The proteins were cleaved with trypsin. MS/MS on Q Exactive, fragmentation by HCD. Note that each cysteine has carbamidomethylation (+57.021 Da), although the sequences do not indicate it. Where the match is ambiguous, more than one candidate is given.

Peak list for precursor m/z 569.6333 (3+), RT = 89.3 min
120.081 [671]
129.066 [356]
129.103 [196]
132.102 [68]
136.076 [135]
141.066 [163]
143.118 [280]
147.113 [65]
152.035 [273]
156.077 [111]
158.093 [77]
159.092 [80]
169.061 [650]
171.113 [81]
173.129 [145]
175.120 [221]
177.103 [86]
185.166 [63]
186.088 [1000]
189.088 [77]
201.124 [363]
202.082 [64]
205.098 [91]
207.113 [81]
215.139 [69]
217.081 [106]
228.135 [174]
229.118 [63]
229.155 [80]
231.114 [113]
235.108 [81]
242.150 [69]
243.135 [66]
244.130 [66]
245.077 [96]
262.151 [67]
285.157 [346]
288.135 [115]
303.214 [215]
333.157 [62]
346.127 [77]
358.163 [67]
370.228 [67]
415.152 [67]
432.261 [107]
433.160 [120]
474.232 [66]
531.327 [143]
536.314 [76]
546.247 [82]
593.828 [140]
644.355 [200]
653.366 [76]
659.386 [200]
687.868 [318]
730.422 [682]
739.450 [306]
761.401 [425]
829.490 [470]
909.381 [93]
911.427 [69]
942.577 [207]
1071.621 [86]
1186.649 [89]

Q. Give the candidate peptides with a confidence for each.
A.
#1 GQFSTDELVAQVEKR [0.99]

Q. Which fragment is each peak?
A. 120.081: imm F, 143.118: int VA-CO, 158.093: a_2, 169.061: b_2-NH3, 171.113: int VA, 175.120: y_1, 186.088: b_2, 189.088: int ST, 201.124: int VE-CO, 207.113: int FS-CO, 215.139: int EL-CO, 228.135: int QV, 229.118: int VE, 235.108: int FS, 243.135: int EL, 245.077: int DE, 303.214: y_2, 333.157: b_3, 346.127: int TDE, 358.163: int DEL, 432.261: y_3, 433.160: int STDE, 531.327: y_4, 536.314: y_9 2+, 593.828: y_10 2+, 644.355: y_11 2+, 659.386: y_5, 687.868: y_12 2+, 730.422: y_6, 761.401: y_13 2+, 829.490: y_7, 942.577: y_8, 1071.621: y_9, 1186.649: y_10

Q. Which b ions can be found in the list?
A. b2 and b3.

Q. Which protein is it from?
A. Clathrin heavy chain (NEMVEDRAFT_v1g163153, A7RVC0), residues 839 to 853.